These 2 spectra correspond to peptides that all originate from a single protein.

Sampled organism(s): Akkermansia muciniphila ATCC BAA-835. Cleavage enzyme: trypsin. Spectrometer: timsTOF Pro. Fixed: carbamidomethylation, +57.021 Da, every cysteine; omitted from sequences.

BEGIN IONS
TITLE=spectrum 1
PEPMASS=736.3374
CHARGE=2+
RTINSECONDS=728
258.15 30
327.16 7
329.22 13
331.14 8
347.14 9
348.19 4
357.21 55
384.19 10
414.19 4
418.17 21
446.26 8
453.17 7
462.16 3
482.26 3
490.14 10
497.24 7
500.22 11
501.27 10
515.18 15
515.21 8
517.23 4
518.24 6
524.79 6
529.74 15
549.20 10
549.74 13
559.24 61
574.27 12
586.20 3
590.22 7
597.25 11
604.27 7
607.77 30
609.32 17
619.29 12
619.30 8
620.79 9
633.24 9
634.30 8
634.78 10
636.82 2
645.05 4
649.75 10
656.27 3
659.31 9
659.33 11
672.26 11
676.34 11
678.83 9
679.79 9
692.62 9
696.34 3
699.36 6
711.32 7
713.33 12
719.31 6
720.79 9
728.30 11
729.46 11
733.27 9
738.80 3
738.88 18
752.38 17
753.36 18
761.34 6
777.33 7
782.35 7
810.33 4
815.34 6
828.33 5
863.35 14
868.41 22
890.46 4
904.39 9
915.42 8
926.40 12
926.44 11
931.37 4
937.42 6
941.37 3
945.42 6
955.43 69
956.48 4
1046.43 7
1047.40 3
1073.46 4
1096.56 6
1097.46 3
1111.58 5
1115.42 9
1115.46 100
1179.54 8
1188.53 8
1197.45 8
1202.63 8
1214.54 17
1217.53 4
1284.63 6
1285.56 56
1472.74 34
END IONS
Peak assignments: 446.26 = y(4), 609.32 = y(5), 868.41 = y(8), 955.43 = y(9), 1115.46 = y(10), 1214.54 = y(11), 607.77 = y(11)++, 1285.56 = y(12), 258.15 = b(3), 357.21 = b(4), 604.27 = b(6), 719.31 = b(7), 863.35 = b(9), 937.42 = y(9)-H2O, 1097.46 = y(10)-H2O, 634.30 = y(12)-H2O++, 634.78 = y(12)-NH3++, 329.22 = a(4), 347.14 = int. VCS, 418.17 = int. AVCS, 462.16 = int. VCSD
Rank 1: SVAVCSDGSYGIEK (99%)

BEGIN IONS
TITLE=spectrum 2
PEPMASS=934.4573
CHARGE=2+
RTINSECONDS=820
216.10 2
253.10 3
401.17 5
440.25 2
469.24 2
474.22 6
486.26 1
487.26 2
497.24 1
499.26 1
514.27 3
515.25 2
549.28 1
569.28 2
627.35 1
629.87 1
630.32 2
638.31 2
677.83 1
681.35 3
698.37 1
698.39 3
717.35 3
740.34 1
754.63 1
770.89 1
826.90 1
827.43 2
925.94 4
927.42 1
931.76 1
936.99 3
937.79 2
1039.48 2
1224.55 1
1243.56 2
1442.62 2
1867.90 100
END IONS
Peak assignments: 474.22 = y(4), 630.32 = y(6), 717.35 = y(7), 1039.48 = y(10), 677.83 = y(13)++, 826.90 = y(16)++, 216.10 = b(2), 401.17 = b(4), 514.27 = b(5), 627.35 = b(6), 698.39 = b(7), 1224.55 = y(12)-NH3, 497.24 = b(5)-NH3, 681.35 = b(7)-NH3, 486.26 = a(5), 925.94 = p-NH3++, 1867.90 = p
Rank 1: NTNALIAMHNASGVPSDR (99%)

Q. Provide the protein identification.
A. Malate dehydrogenase (mdh, B2UKY5).

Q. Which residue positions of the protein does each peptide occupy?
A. NTNALIAMHNASGVPSDR (134-151), SVAVCSDGSYGIEK (264-277).

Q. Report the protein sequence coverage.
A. A total of 32 of 329 residues (10%).